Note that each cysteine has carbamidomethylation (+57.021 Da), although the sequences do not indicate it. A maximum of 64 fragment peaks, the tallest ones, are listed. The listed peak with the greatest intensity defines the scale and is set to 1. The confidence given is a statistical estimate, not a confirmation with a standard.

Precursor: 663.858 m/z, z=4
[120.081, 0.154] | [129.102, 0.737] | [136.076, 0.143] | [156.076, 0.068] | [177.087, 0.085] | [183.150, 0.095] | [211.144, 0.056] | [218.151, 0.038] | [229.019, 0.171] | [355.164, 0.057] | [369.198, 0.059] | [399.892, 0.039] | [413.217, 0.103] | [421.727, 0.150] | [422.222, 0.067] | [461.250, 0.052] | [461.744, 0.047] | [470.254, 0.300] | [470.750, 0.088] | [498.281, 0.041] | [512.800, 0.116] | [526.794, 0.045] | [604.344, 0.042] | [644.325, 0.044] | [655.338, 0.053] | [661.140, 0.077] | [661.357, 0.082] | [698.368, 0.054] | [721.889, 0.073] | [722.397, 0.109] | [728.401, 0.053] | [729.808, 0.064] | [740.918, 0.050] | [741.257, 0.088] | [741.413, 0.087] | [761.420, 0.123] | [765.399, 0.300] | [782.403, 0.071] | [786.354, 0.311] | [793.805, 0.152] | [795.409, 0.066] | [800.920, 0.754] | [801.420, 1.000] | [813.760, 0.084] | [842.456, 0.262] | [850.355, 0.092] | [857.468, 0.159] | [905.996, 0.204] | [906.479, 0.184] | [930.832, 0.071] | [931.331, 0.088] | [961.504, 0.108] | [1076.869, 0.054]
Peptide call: KGRPTSTNPIASIFAWTRGLEHRG
Confidence in the match: probable, 90%
Theoretical neutral mass: 2651.4045 Da
Bonds covered: 7 of 23
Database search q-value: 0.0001
Source protein: Isocitrate dehydrogenase [NADP], mitochondrial (IDH2, P48735)
Residues: 360-383
Neutral mass: 2651.403 Da
Residues whose order the peaks leave open: K1-T7, I13-E21, H22-G24
Explained peaks:
[120.081, 0.154] (imm(F)) | [129.102, 0.737] (?) | [136.076, 0.143] (?) | [156.076, 0.068] (?) | [177.087, 0.085] (?) | [183.150, 0.095] (?) | [211.144, 0.056] (?) | [218.151, 0.038] (?) | [229.019, 0.171] (?) | [355.164, 0.057] (?) | [369.198, 0.059] (y3) | [399.892, 0.039] (?) | [413.217, 0.103] (b8-17^2) | [421.727, 0.150] (b8^2) | [422.222, 0.067] (?) | [461.250, 0.052] (b9-18^2) | [461.744, 0.047] (b9-17^2) | [470.254, 0.300] (b9^2) | [470.750, 0.088] (?) | [498.281, 0.041] (?) | [512.800, 0.116] (?) | [526.794, 0.045] (b10^2) | [604.344, 0.042] (?) | [644.325, 0.044] (?) | [655.338, 0.053] (?) | [661.140, 0.077] (?) | [661.357, 0.082] (?) | [698.368, 0.054] (?) | [721.889, 0.073] (y12^2) | [722.397, 0.109] (y12^2 isotope) | [728.401, 0.053] (b7) | [729.808, 0.064] (?) | [740.918, 0.050] (?) | [741.257, 0.088] (?) | [741.413, 0.087] (?) | [761.420, 0.123] (?) | [765.399, 0.300] (y13^2) | [782.403, 0.071] (?) | [786.354, 0.311] (?) | [793.805, 0.152] (?) | [795.409, 0.066] (?) | [800.920, 0.754] (y14^2) | [801.420, 1.000] (y14^2 isotope) | [813.760, 0.084] (?) | [842.456, 0.262] (b8) | [850.355, 0.092] (?) | [857.468, 0.159] (y15^2) | [905.996, 0.204] (y16^2) | [906.479, 0.184] (b17-17^2) | [930.832, 0.071] (?) | [931.331, 0.088] (?) | [961.504, 0.108] (?) | [1076.869, 0.054] (?)

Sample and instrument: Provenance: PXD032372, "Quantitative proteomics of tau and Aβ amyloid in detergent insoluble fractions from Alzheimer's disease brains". Sample from Homo sapiens. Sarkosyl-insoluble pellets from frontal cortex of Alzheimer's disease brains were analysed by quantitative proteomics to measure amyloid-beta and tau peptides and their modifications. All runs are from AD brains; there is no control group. Recorded for this sample: material: frontal cortex; clinical group: Alzheimer's disease. Proteolysis was carried out with Lys-N. Mass spectrometer Orbitrap Eclipse, fragmentation HCD.